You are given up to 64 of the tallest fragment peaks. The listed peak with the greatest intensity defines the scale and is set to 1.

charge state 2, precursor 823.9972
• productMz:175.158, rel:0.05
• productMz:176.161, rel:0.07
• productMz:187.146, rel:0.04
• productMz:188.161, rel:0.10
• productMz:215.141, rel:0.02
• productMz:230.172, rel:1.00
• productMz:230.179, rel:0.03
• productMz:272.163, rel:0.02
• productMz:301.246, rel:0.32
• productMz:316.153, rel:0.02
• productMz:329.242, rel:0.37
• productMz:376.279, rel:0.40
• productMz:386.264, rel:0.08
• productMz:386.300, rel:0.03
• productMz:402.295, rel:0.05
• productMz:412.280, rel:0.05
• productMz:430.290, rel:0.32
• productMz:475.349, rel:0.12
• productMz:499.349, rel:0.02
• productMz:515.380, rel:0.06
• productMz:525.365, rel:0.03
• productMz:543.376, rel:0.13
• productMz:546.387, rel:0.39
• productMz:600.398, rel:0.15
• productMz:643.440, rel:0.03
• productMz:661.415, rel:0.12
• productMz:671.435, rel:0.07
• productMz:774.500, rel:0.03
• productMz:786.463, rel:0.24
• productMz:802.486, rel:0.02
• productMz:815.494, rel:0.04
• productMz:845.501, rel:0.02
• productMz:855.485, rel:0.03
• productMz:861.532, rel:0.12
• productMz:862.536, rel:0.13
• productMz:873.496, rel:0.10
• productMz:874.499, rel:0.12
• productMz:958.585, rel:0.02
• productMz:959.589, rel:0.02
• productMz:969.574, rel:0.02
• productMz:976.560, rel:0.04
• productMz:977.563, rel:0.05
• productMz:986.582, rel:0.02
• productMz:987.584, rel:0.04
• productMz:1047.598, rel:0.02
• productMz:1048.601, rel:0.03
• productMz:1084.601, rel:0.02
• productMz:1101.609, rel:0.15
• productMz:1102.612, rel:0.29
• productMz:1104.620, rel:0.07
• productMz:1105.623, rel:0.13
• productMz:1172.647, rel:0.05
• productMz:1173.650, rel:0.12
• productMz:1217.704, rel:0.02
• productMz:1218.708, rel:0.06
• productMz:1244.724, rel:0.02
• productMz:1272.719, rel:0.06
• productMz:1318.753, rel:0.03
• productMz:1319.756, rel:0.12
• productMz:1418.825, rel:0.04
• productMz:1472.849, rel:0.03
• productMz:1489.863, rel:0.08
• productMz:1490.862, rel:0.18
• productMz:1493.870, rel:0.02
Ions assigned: intact tag at 230.172 | y(1) at 376.279 | y(3) at 546.387 | b(1) at 329.242 | b(2) at 430.290 | a(1) at 301.246 | b(6) at 786.463 | b(9) at 1101.609 | b(4) at 600.398 | y(6) 13C at 862.536 | b(3) at 543.376 | y(2) at 475.349 | y(4) at 661.415 | y(6) at 861.532 | b(7) at 873.496 | b(5) at 671.435 | y(9) at 1104.620 | a(3) at 515.380 | b(10) at 1172.647 | a(2) at 402.295 | b(2)-H2O at 412.280 | y(7) at 976.560 | internal-TL-CO at 187.146 | y(5) at 774.500 | b(7)-H2O at 855.485 | a(5) at 643.440 | b(3)-H2O at 525.365 | y(11) at 1318.753 | b(8) at 986.582 | internal-DSI at 316.153 | y(8) at 1047.598 | internal-TLG at 272.163 | a(8) 13C at 959.589 | internal-TL at 215.141 | a(7) at 845.501 | y(10) at 1217.704 | a(8) at 958.585
Likeliest peptide: [TMT6plex]-VTLGADSIDAVK[TMT6plex] [almost certain]
Mods: a TMT 6/10/11-plex tag on the N-terminus and a TMT 6/10/11-plex tag on K12; Formula: C67[13C]8H129N15[15N]2O23; Backbone bonds with an ion: 11 of 11; Source protein: Urocanate reductase (Dhaf_3960, B8FSI5); Protein positions: 60-71; Observed mass: 1645.980 Da; Order taken from the database: none

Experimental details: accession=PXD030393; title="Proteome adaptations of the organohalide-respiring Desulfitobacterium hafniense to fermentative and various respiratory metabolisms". The biological source of the sample is Desulfitobacterium hafniense DCB-2. Sample conditions: strain: DCB-2; material: cells; extract: OFF-Gel peptide fraction; fraction: 01. The digesting enzyme was trypsin. The fragmentation method was HCD, and the measurements were made on Orbitrap Fusion Lumos.